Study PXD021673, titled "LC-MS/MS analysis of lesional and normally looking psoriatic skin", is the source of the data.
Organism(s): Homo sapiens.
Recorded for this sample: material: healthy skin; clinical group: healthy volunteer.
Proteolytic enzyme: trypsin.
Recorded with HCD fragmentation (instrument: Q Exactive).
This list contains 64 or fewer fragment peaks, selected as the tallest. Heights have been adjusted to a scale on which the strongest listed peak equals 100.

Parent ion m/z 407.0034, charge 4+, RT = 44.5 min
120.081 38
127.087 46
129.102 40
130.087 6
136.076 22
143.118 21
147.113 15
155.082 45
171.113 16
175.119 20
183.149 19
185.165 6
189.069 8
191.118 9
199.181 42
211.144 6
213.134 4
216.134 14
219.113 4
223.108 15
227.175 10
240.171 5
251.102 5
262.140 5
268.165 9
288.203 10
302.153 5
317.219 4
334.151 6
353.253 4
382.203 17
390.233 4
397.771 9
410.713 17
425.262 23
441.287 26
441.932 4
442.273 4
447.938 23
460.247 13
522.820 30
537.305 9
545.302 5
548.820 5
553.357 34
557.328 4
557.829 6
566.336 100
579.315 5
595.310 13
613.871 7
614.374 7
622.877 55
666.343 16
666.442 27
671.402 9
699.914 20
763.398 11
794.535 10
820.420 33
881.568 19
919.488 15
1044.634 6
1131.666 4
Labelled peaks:
y1 175.12
y2 288.20
y3 425.26
y3 2+ 213.13
y4 553.36
y5 666.44
y6 794.54
y6 2+ 397.77
y7 881.57
y7 2+ 441.29
y8 1044.63
y8 2+ 522.82
y9 1131.67
y9 2+ 566.34
y10 2+ 622.88
y11 2+ 671.40
y11 3+ 447.94
y12 2+ 699.91
b2 227.18
y9-H2O 2+ 557.33
y10-H2O 2+ 613.87
a2 199.18
internal GP-CO 127.09
internal LG-CO 143.12
internal GP 155.08
internal LG 171.11
internal PL-CO 183.15
internal PL 211.14
internal SK 216.13
internal SY-CO 223.11
internal SY 251.10
internal LGP 268.17
Y immonium 136.08
y9-H2O 2+ isotope 557.83
y10-H2O 2+ isotope 614.37
Peptide: ILGPLSYSKIKHLR
Match confidence: very high, 99%
Elemental formula: C76H129N21O18; Cleavages seen: 12 of 13; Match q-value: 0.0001; Source protein: Lumican (LUM, P51884); Taxon: Homo sapiens; Measured neutral mass: 1623.984 Da; Order taken from the database: none